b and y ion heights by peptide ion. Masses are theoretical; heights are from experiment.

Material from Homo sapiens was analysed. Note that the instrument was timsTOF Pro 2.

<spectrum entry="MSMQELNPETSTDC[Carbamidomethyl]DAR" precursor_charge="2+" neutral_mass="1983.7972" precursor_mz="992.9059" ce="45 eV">
<msms>
  <peak mz="350.12" height="62" annotation="b3"/>
  <peak mz="478.18" height="100" annotation="b4"/>
  <peak mz="521.21" height="75" annotation="y4"/>
  <peak mz="607.22" height="40" annotation="b5"/>
  <peak mz="636.24" height="72" annotation="y5"/>
  <peak mz="720.31" height="90" annotation="b6"/>
  <peak mz="737.29" height="64" annotation="y6"/>
  <peak mz="824.32" height="53" annotation="y7"/>
  <peak mz="834.35" height="71" annotation="b7"/>
  <peak mz="925.37" height="53" annotation="y8"/>
  <peak mz="1054.41" height="51" annotation="y9"/>
  <peak mz="1060.44" height="11" annotation="b9"/>
  <peak mz="1151.46" height="67" annotation="y10"/>
  <peak mz="1265.51" height="13" annotation="y11"/>
  <peak mz="1378.59" height="32" annotation="y12"/>
</msms>
</spectrum>

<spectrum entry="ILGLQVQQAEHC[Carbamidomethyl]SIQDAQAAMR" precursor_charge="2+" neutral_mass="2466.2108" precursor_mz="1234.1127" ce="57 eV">
<msms>
  <peak mz="647.33" height="100" annotation="y6"/>
  <peak mz="762.36" height="57" annotation="y7"/>
  <peak mz="880.53" height="64" annotation="b8"/>
  <peak mz="890.41" height="70" annotation="y8"/>
  <peak mz="1003.50" height="60" annotation="y9"/>
  <peak mz="1090.53" height="32" annotation="y10"/>
  <peak mz="1250.56" height="40" annotation="y11"/>
  <peak mz="1387.62" height="42" annotation="y12"/>
  <peak mz="1516.66" height="20" annotation="y13"/>
</msms>
</spectrum>

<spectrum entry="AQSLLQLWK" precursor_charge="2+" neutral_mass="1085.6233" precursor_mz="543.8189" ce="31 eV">
<msms>
  <peak mz="333.19" height="70" annotation="y2"/>
  <peak mz="446.28" height="75" annotation="y3"/>
  <peak mz="574.33" height="82" annotation="y4"/>
  <peak mz="687.42" height="93" annotation="y5"/>
  <peak mz="754.45" height="53" annotation="b7"/>
  <peak mz="800.50" height="100" annotation="y6"/>
  <peak mz="887.53" height="93" annotation="y7"/>
</msms>
</spectrum>

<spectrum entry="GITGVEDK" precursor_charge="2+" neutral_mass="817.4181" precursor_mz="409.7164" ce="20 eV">
<msms>
  <peak mz="262.14" height="17" annotation="y2"/>
  <peak mz="272.16" height="18" annotation="b3"/>
  <peak mz="329.18" height="14" annotation="b4"/>
  <peak mz="391.18" height="10" annotation="y3"/>
  <peak mz="428.25" height="10" annotation="b5"/>
  <peak mz="490.25" height="20" annotation="y4"/>
  <peak mz="547.27" height="41" annotation="y5"/>
  <peak mz="648.32" height="100" annotation="y6"/>
</msms>
</spectrum>

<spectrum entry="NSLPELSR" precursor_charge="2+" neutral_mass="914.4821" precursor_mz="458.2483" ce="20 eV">
<msms>
  <peak mz="262.15" height="33" annotation="y2"/>
  <peak mz="315.17" height="28" annotation="b3"/>
  <peak mz="504.28" height="30" annotation="y4"/>
  <peak mz="601.33" height="100" annotation="y5"/>
  <peak mz="714.41" height="26" annotation="y6"/>
  <peak mz="801.45" height="21" annotation="y7"/>
</msms>
</spectrum>

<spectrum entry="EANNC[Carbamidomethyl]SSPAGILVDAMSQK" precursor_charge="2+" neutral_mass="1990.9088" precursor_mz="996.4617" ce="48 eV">
<msms>
  <peak mz="362.20" height="65" annotation="y3"/>
  <peak mz="589.20" height="100" annotation="b5"/>
  <peak mz="676.24" height="42" annotation="b6"/>
  <peak mz="679.31" height="65" annotation="y6"/>
  <peak mz="763.27" height="82" annotation="b7"/>
  <peak mz="891.46" height="52" annotation="y8"/>
  <peak mz="1004.54" height="44" annotation="y9"/>
  <peak mz="1061.57" height="19" annotation="y10"/>
  <peak mz="1101.46" height="27" annotation="b11"/>
  <peak mz="1132.60" height="11" annotation="y11"/>
  <peak mz="1214.55" height="58" annotation="b12"/>
  <peak mz="1229.66" height="58" annotation="y12"/>
  <peak mz="1316.69" height="78" annotation="y13"/>
  <peak mz="1403.72" height="48" annotation="y14"/>
  <peak mz="1563.75" height="32" annotation="y15"/>
</msms>
</spectrum>

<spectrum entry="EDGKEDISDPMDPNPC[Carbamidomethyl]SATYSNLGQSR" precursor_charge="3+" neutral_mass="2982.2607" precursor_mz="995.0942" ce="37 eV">
<msms>
  <peak mz="720.83" height="70" annotation="y13²⁺"/>
  <peak mz="761.39" height="51" annotation="y7"/>
  <peak mz="826.38" height="100" annotation="y15²⁺"/>
  <peak mz="924.45" height="81" annotation="y8"/>
  <peak mz="979.89" height="40" annotation="b18²⁺"/>
  <peak mz="989.41" height="53" annotation="b9"/>
  <peak mz="997.94" height="77" annotation="y18²⁺"/>
  <peak mz="1025.50" height="45" annotation="y9"/>
  <peak mz="1332.53" height="58" annotation="b12"/>
</msms>
</spectrum>

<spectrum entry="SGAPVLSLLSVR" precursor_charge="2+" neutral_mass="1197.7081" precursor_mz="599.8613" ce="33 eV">
<msms>
  <peak mz="274.19" height="20" annotation="y2"/>
  <peak mz="313.15" height="13" annotation="b4"/>
  <peak mz="361.22" height="17" annotation="y3"/>
  <peak mz="412.22" height="20" annotation="b5"/>
  <peak mz="474.30" height="18" annotation="y4"/>
  <peak mz="525.30" height="25" annotation="b6"/>
  <peak mz="587.39" height="23" annotation="y5"/>
  <peak mz="674.42" height="100" annotation="y6"/>
  <peak mz="787.50" height="87" annotation="y7"/>
  <peak mz="886.57" height="36" annotation="y8"/>
  <peak mz="983.62" height="32" annotation="y9"/>
  <peak mz="1054.66" height="4" annotation="y10"/>
</msms>
</spectrum>

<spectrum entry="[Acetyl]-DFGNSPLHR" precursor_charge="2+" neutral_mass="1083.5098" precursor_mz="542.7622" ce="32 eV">
<msms>
  <peak mz="305.11" height="31" annotation="b2"/>
  <peak mz="312.18" height="50" annotation="y2"/>
  <peak mz="425.26" height="49" annotation="y3"/>
  <peak mz="476.18" height="47" annotation="b4"/>
  <peak mz="522.31" height="97" annotation="y4"/>
  <peak mz="563.21" height="23" annotation="b5"/>
  <peak mz="609.35" height="59" annotation="y5"/>
  <peak mz="660.26" height="9" annotation="b6"/>
  <peak mz="723.39" height="47" annotation="y6"/>
  <peak mz="780.41" height="100" annotation="y7"/>
</msms>
</spectrum>

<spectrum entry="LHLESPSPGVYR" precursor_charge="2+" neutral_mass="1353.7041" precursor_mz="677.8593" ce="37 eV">
<msms>
  <peak mz="251.15" height="63" annotation="b2"/>
  <peak mz="364.23" height="16" annotation="b3"/>
  <peak mz="493.28" height="20" annotation="b4"/>
  <peak mz="591.32" height="53" annotation="y5"/>
  <peak mz="678.36" height="39" annotation="y6"/>
  <peak mz="764.39" height="32" annotation="b7"/>
  <peak mz="775.41" height="100" annotation="y7"/>
  <peak mz="862.44" height="38" annotation="y8"/>
  <peak mz="991.48" height="32" annotation="y9"/>
  <peak mz="1104.57" height="24" annotation="y10"/>
</msms>
</spectrum>

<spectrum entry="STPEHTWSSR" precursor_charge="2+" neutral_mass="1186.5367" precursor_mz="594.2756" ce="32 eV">
<msms>
  <peak mz="535.26" height="100" annotation="y4"/>
  <peak mz="636.31" height="57" annotation="y5"/>
  <peak mz="773.37" height="93" annotation="y6"/>
  <peak mz="902.41" height="66" annotation="y7"/>
  <peak mz="999.46" height="55" annotation="y8"/>
</msms>
</spectrum>

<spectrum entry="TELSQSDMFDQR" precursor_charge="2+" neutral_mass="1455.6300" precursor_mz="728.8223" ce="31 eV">
<msms>
  <peak mz="344.18" height="64" annotation="b3"/>
  <peak mz="418.20" height="100" annotation="y3"/>
  <peak mz="431.21" height="68" annotation="b4"/>
  <peak mz="559.27" height="60" annotation="b5"/>
  <peak mz="565.27" height="35" annotation="y4"/>
  <peak mz="646.30" height="58" annotation="b6"/>
  <peak mz="696.31" height="82" annotation="y5"/>
  <peak mz="761.33" height="65" annotation="b7"/>
  <peak mz="811.34" height="44" annotation="y6"/>
  <peak mz="892.37" height="76" annotation="b8"/>
  <peak mz="898.37" height="86" annotation="y7"/>
  <peak mz="1026.43" height="77" annotation="y8"/>
  <peak mz="1039.44" height="56" annotation="b9"/>
  <peak mz="1113.46" height="14" annotation="y9"/>
  <peak mz="1226.55" height="30" annotation="y10"/>
</msms>
</spectrum>